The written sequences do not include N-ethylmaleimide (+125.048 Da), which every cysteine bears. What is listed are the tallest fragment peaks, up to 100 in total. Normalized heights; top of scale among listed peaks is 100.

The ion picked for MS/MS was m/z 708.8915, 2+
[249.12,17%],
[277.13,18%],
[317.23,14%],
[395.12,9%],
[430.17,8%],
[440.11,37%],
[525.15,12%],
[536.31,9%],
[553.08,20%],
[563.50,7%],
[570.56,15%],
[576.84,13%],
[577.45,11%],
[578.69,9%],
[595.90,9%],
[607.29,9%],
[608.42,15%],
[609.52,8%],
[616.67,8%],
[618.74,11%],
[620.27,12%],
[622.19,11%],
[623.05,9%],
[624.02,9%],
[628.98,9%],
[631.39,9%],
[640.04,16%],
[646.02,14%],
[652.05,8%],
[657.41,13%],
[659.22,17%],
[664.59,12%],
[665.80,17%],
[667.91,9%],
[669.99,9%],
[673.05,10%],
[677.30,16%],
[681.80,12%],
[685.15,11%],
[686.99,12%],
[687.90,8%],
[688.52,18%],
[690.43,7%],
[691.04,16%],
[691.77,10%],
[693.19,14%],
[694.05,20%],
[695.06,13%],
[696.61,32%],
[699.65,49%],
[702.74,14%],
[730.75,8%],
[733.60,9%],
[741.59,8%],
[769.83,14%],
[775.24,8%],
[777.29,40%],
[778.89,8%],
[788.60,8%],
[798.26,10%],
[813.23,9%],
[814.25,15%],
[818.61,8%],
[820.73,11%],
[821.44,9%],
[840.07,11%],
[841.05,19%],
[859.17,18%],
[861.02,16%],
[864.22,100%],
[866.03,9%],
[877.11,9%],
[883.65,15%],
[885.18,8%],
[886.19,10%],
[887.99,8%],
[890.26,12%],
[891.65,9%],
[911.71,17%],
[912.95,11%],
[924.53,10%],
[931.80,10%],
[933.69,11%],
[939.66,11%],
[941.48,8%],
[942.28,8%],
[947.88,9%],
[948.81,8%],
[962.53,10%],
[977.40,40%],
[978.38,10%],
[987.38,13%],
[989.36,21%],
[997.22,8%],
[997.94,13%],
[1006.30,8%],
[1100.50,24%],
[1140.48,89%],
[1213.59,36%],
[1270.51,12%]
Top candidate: IYYISAEFLIGK
Est. probability: 0.75
Also possible: LYYISAEFLIGK (0.25)
Leucine and isoleucine cannot be told apart here.
Precursor neutral mass: 1415.768 Da
Identified fragments (first sequence):
249.12 a(2)
277.13 b(2)
317.23 y(3)
430.17 y(4)
440.11 b(3)
525.15 a(4)
553.08 b(4)
622.19 b(5)-H2O
640.04 b(5)
693.19 b(6)-H2O
699.65 precursor-H2O(2+)
777.29 y(7)
864.22 y(8)
977.40 y(9)
978.38 y(9)+i
987.38 b(8)
1100.50 b(9)
1140.48 y(10)
1213.59 b(10)
1270.51 b(11)

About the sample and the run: Digestion of the proteins employed trypsin. For these measurements the instrument was Orbitrap Fusion Lumos and fragmentation was done by CID. The fragment scans are low resolution (about ±0.5 m/z).